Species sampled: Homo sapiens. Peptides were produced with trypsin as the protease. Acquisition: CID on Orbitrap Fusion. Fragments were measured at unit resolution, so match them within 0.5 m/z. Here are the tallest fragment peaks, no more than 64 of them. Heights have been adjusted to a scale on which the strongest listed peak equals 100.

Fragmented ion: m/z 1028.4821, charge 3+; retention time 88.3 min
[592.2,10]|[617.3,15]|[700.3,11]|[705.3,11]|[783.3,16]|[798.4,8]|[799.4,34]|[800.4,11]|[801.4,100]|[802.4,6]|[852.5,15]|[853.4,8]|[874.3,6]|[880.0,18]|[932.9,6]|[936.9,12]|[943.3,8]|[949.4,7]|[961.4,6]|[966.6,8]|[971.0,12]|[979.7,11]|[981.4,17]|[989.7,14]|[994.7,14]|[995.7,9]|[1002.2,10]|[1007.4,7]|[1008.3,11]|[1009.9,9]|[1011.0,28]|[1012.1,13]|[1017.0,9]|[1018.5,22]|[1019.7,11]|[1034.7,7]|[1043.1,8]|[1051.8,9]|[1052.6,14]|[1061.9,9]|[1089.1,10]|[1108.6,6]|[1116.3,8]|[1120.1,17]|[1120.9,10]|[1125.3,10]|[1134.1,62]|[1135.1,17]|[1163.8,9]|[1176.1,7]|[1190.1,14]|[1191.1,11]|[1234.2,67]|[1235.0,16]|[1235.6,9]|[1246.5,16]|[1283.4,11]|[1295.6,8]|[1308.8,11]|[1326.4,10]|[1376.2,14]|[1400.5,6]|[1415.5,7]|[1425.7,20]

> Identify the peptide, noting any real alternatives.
{"FEQLVSIGSSYNYGNEDQAEFLC(+57.02)VVSK": "very strong"}

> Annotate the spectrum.
y5 (592.2); y6 (705.3); y7 (852.5); y8 (981.4); y9 (1052.6); y11 (1295.6); y14^2 (798.4); y15^2 (880.0); y16^2 (936.9); y17^2 (1018.5); y18^2 (1061.9); y20^2 (1134.1); y22^2 (1234.2); b5 (617.3); b8 (874.3); b9 (961.4); b18^2 (1017.0); b19^2 (1051.8); b21^2 (1190.1); b22^2 (1246.5); b24^2 (1376.2); b25^2 (1425.7); y9-H2O (1034.7); b7-H2O (799.4); b18-H2O^2 (1007.4); b19-H2O^2 (1043.1); b7-H2O iso1 (800.4); y7 iso1 (853.4)